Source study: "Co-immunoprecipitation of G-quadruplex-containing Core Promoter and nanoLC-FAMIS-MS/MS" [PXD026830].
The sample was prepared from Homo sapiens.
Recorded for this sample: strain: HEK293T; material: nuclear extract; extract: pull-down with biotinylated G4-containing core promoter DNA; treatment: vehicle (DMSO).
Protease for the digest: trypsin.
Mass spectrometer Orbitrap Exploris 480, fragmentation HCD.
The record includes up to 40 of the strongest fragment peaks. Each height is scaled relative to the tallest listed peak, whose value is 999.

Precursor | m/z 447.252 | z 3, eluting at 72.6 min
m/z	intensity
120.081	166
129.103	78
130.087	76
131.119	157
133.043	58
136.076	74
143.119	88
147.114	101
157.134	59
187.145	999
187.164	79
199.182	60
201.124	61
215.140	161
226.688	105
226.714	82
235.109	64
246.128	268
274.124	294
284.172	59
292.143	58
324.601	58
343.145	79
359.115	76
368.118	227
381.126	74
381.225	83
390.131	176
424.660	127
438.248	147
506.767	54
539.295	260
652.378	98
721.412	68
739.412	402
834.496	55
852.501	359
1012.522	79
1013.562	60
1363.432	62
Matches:
1) TLLC[Carbamidomethyl]LSLTGPHK, 0.99
Modified residues: carbamidomethylation on C4 | Theoretical neutral mass: 1338.7330 Da | Intensity explained: 66% | Bond coverage: 10 of 11 | Source protein: Protein RRP5 homolog (PDCD11, Q14690) | Stretches of unproven order: T1-L2
Fragment annotation: y1+ at 147.11 | y2+ at 284.17 | y3+ at 381.23 | y4+ at 438.25 | y5+ at 539.30 | y6+ at 652.38 | y7+ at 739.41 | y8+ at 852.50 | y9+ at 1012.52 | y9++ at 506.77 | b2+ at 215.14 | y1-H2O+ at 129.10 | y1-NH3+ at 130.09 | y8-H2O+ at 834.50 | a2+ at 187.15 | internal-LS at 201.12 | internal-LC[Carbamidomethyl]-CO at 246.13 | internal-LC[Carbamidomethyl] at 274.12 | internal-GPH at 292.14 | imm. C(cam) at 133.04